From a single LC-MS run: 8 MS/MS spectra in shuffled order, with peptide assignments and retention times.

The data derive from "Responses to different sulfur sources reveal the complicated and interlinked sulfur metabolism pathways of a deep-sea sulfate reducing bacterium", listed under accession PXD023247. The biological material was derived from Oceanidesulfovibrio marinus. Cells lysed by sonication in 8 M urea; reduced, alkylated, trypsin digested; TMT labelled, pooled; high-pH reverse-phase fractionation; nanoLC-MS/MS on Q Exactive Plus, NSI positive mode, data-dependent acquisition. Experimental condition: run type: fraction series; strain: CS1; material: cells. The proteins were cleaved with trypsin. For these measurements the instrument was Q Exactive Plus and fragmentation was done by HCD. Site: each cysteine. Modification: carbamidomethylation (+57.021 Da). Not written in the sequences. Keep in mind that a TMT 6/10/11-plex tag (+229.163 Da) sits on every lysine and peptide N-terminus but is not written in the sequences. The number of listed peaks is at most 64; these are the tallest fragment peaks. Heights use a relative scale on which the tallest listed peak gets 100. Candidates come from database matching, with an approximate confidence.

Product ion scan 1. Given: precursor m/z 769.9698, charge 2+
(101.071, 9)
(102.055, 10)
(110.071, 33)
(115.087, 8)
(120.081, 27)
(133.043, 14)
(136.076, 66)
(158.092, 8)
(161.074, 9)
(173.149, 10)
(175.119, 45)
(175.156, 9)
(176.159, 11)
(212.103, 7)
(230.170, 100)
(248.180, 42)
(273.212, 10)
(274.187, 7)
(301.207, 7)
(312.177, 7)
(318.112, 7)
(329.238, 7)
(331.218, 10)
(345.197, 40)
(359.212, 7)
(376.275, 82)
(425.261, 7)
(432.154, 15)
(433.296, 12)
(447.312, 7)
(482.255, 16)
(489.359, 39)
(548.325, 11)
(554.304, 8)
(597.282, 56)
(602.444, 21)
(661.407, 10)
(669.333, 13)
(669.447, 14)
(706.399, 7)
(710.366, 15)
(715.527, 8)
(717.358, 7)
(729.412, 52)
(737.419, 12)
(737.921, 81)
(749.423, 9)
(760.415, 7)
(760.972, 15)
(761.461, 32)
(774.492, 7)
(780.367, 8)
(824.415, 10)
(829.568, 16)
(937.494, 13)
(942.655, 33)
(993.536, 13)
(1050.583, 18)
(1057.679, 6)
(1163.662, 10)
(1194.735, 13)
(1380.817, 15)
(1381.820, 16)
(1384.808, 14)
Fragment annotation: 110.07 [immonium H], 230.17 [cleaved tag], 345.20 [b1], 376.28 [y1], 482.26 [b2], 489.36 [y2], 597.28 [b3], 602.44 [y3], 710.37 [b4], 715.53 [y4], 761.46 [precursor-NH3++], 824.42 [b5], 829.57 [y5], 937.49 [b6], 942.66 [y6], 1050.58 [b7], 1057.68 [y7], 1163.66 [b8], 1194.74 [y8]
Best match: DHDINLILK, almost certain, 99%
tR = 37.3 min

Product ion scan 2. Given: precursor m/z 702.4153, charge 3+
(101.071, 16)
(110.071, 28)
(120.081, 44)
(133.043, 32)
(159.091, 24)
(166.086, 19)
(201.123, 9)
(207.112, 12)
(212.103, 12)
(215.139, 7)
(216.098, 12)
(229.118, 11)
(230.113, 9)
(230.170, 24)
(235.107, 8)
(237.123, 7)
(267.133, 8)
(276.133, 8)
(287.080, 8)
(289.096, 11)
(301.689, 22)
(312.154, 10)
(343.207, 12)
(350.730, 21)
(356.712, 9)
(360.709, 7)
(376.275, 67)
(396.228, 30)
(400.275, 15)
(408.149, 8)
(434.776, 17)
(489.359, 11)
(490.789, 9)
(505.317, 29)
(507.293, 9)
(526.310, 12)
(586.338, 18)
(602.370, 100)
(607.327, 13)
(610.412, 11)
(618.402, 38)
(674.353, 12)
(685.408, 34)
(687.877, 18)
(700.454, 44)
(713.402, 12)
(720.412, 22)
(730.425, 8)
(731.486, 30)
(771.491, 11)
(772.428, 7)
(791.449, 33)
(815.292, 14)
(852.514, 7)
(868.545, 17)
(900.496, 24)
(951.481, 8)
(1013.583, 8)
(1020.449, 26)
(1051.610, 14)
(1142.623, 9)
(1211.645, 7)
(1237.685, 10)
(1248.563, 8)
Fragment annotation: 101.07 [immonium Q], 110.07 [immonium H], 159.09 [immonium W], 230.17 [cleaved tag], 376.28 [y1], 400.28 [b2], 434.78 [y5++], 505.32 [y2], 610.41 [b4], 618.40 [y3], 687.88 [b11++], 731.49 [y4], 852.51 [b7], 868.55 [y5], 1051.61 [b9], 1237.69 [b10]
Best match: GLPIGGQQAWHLLEK, almost certain, 99%
Probably mixed in: QDLVSQLESFQPEK (3+), giving 586.34 [b3], 602.37 [y3], 685.41 [b4], 730.43 [y4], 900.50 [b6], 1013.58 [b7], 1142.62 [b8]
tR = 48.2 min

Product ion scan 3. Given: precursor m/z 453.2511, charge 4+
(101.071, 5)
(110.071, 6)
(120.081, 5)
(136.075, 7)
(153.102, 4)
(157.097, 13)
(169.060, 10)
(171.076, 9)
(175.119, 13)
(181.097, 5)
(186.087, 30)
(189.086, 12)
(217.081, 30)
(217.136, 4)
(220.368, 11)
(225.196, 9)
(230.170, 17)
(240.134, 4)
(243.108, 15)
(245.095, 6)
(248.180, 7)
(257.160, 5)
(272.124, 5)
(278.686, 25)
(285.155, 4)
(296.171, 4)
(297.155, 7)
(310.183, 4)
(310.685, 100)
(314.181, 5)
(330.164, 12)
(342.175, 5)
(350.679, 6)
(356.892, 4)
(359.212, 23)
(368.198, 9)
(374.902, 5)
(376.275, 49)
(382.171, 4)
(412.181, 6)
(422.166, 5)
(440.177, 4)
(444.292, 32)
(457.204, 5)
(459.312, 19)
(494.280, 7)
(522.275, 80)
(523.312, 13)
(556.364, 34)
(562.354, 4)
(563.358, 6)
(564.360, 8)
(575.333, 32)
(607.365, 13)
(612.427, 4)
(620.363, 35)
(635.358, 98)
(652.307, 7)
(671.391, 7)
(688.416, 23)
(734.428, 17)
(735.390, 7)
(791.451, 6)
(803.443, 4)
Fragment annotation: 101.07 [immonium Q], 136.08 [immonium Y], 157.10 [internal VG], 186.09 [internal GQ], 230.17 [cleaved tag], 243.11 [internal GQG], 245.10 [internal PM[+15.9949]], 272.12 [internal GVD], 278.69 [y3-CH4SO++], 285.16 [internal VGQ], 310.69 [y3++], 342.18 [internal VGQG], 359.21 [b1], 368.20 [y4++], 376.28 [y1], 459.31 [y2-CH4SO], 494.28 [a2], 522.28 [b2], 523.31 [y2], 556.36 [y3-CH4SO], 607.37 [a3], 620.36 [y3], 635.36 [b3], 671.39 [y4-CH4SO], 734.43 [b4], 735.39 [y4], 791.45 [b5]
Best match: EYLVGQGVDPM[+15.9949]K, almost certain, 99%
tR = 34.7 min

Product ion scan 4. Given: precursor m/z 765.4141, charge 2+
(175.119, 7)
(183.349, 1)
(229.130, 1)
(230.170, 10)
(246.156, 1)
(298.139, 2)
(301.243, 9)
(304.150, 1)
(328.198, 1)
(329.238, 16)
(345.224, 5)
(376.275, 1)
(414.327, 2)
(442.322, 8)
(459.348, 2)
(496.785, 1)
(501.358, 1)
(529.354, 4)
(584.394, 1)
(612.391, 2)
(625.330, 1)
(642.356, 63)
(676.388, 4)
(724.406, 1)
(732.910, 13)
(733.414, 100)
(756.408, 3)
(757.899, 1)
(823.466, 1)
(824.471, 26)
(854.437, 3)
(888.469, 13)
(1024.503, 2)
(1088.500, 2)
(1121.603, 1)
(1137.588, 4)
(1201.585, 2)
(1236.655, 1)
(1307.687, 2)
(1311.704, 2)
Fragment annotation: 175.12 [y1], 229.13 [y2-NH3], 230.17 [cleaved tag], 246.16 [y2], 298.14 [internal PAE], 301.24 [a1], 328.20 [y3-NH3], 329.24 [b1], 345.22 [y3], 414.33 [a2], 442.32 [b2], 501.36 [a3], 529.35 [b3], 612.39 [b4-CH4SO], 625.33 [y6-NH3], 642.36 [y6], 676.39 [b4], 733.41 [precursor-CH4SO++], 756.41 [precursor-H2O++], 824.47 [b6-CH4SO], 854.44 [y8], 888.47 [b6], 1024.50 [y10-CH4SO], 1088.50 [y10], 1121.60 [b9-CH4SO], 1137.59 [y11-CH4SO], 1201.59 [y11]
Best match: VISM[+15.9949]PDPAEVAR, almost certain, 99%
tR = 29.0 min

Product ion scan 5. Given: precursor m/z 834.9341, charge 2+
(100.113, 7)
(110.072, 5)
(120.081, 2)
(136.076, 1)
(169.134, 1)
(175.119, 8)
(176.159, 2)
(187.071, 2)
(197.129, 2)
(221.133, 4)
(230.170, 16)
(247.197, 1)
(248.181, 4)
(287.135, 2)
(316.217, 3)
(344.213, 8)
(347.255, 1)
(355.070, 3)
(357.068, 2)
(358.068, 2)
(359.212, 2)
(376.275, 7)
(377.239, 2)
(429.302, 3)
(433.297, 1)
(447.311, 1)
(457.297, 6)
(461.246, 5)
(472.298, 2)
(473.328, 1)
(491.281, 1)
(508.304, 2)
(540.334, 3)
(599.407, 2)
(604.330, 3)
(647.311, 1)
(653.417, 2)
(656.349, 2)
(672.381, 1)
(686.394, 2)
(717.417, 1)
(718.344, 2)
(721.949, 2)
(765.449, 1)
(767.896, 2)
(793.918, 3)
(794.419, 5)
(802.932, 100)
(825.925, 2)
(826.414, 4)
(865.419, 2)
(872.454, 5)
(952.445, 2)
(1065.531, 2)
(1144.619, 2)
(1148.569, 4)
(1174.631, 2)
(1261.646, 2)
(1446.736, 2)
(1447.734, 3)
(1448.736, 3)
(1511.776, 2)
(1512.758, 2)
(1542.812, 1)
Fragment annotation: 120.08 [immonium F], 175.12 [y1], 230.17 [cleaved tag], 316.22 [a1], 344.21 [b1], 429.30 [a2], 457.30 [b2], 461.25 [y4], 540.33 [b3-CH4SO], 604.33 [b3], 647.31 [y6], 653.42 [b4-CH4SO], 717.42 [b4], 718.34 [y7], 802.93 [precursor-CH4SO++], 825.93 [precursor-H2O++], 826.41 [precursor-NH3++], 865.42 [y8], 952.45 [y9], 1065.53 [y10], 1144.62 [b9-CH4SO], 1148.57 [y11-CH4SO], 1261.65 [y12-CH4SO]
Best match: NLM[+15.9949]ISFAGESQAR, almost certain, 99%
tR = 36.5 min

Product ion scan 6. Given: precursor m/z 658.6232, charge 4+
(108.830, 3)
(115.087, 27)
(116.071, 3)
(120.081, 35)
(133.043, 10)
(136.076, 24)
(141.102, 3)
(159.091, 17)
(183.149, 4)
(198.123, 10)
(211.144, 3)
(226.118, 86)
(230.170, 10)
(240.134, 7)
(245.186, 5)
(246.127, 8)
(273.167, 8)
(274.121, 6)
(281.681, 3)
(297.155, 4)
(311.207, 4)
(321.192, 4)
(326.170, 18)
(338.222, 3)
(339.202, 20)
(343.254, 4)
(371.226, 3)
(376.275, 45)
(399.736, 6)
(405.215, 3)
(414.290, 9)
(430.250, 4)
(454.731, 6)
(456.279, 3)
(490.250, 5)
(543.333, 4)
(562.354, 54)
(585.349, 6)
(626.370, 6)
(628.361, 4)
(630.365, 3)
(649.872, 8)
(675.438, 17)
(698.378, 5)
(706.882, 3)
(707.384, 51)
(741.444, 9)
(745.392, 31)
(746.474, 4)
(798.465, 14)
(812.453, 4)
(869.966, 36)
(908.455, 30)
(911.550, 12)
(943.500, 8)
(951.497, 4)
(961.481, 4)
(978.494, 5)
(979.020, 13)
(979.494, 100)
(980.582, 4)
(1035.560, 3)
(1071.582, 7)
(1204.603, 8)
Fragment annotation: 120.08 [immonium F], 159.09 [immonium W], 230.17 [cleaved tag], 273.17 [y2-NH3++], 281.68 [y2++], 326.17 [internal DPL], 338.22 [y3++], 343.25 [b1], 376.28 [y1], 414.29 [b2], 562.35 [y2], 585.35 [b7++], 626.37 [b4], 649.87 [b8++], 675.44 [y3], 698.38 [b9-H2O++], 707.38 [b9++], 746.47 [y4], 812.45 [b11++], 869.97 [b12++], 943.50 [b13++], 979.02 [b14++], 1035.56 [b15++]
Best match: IAPDEGKEDPLDFALWK, almost certain, 99%
tR = 54.9 min

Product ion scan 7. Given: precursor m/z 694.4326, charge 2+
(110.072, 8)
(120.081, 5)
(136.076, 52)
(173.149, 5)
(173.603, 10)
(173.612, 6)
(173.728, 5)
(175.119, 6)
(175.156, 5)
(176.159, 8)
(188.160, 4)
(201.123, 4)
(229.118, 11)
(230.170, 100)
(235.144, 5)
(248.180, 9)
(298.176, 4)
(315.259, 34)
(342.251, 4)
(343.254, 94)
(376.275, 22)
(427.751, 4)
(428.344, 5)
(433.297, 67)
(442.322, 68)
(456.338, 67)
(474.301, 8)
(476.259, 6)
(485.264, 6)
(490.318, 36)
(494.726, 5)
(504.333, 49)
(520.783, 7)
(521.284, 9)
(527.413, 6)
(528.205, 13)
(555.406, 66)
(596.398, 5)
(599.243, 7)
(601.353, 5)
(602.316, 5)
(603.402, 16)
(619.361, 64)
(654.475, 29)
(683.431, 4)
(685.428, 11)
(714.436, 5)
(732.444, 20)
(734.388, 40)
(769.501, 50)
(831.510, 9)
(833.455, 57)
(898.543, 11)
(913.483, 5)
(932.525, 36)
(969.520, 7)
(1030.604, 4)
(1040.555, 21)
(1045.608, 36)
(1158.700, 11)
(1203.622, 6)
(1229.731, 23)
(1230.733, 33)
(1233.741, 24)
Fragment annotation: 230.17 [cleaved tag], 315.26 [a1], 343.25 [b1], 376.28 [y1], 428.34 [a2], 433.30 [y2], 456.34 [b2], 490.32 [y3], 527.41 [a3], 555.41 [b3], 601.35 [y4-H2O], 619.36 [y4], 654.48 [b4], 685.43 [precursor-H2O++], 734.39 [y5], 769.50 [b5], 833.46 [y6], 898.54 [b6], 932.53 [y7], 1045.61 [y8]
Best match: LLVVDEGGK, almost certain, 99%
tR = 38.9 min

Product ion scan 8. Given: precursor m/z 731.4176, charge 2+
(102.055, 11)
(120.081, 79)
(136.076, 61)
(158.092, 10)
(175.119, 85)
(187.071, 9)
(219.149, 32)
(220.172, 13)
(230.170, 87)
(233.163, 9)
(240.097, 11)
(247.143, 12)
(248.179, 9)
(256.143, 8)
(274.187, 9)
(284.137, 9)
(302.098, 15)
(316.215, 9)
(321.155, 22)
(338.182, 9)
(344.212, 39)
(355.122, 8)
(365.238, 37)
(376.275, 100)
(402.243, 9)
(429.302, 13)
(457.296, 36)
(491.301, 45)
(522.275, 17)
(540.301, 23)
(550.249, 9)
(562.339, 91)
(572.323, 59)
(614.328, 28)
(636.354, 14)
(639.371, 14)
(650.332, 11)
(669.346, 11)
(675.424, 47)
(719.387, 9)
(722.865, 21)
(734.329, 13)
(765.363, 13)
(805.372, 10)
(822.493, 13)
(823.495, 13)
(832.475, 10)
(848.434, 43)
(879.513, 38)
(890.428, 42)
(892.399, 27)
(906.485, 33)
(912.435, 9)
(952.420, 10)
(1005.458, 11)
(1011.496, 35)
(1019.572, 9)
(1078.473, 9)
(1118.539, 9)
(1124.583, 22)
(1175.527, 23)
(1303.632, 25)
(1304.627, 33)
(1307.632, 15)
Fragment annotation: 102.06 [immonium E], 120.08 [immonium F], 158.09 [y1-NH3], 175.12 [y1], 230.17 [cleaved tag], 316.22 [a1], 344.21 [b1], 402.24 [y4], 429.30 [a2], 457.30 [b2], 832.48 [b5]
Best match: NLVFEVEGGIR, almost certain, 99%
Probably mixed in: VFYEQDADLGFLADK (3+), giving 376.28 [y1], 491.30 [y2], 562.34 [y3], 639.37 [b3], 675.42 [y4], 822.49 [y5], 879.51 [y6], 1011.50 [b6]
tR = 44.5 min